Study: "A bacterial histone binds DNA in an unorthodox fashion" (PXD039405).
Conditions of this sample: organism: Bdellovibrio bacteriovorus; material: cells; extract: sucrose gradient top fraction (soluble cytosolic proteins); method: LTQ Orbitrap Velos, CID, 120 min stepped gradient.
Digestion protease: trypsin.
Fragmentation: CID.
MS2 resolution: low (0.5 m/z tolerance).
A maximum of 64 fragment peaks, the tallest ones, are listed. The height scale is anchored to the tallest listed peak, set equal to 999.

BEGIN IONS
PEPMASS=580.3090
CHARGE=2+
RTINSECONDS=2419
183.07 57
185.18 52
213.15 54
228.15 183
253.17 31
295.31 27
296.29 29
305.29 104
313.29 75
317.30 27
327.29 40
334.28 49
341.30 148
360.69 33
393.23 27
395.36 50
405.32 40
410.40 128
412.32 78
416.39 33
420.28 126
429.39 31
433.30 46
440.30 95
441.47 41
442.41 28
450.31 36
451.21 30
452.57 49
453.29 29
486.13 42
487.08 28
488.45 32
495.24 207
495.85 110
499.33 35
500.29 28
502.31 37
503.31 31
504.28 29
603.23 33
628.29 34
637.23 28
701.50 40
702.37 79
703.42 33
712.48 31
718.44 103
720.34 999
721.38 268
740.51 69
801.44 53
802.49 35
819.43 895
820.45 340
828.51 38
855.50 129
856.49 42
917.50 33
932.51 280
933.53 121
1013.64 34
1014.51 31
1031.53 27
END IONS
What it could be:
* GAVIVYHN(deam)GTK (0.99)
Monoisotopic mass: 1158.6033 Da; Mass error: +0.1 ppm; Intensity explained: 70%; Cleavages seen: 6 of 10; Protein: Peptidase C39-like domain-containing protein (B9G79_13360, A0A1Z3NAL1); Location: 318-328; Species: Bdellovibrio bacteriovorus; Neutral mass: 1158.603 Da; Order not shown by the fragments: G1-A2, Y6-H7, G9-K11
Ion assignments: 228.15 = b3 | 305.29 = y3 | 313.29 = a4 | 341.30 = b4 | 360.69 = y6^2 | 410.40 = y7^2 | 412.32 = a5 | 420.28 = y4 | 440.30 = b5 | 702.37 = y6-H2O | 712.48 = a7 | 720.34 = y6 | 721.38 = y6 13C | 740.51 = b7 | 801.44 = y7-H2O | 819.43 = y7 | 820.45 = y7 13C | 855.50 = b8 | 856.49 = b8 13C | 932.51 = y8 | 933.53 = y8 13C | 1031.53 = y9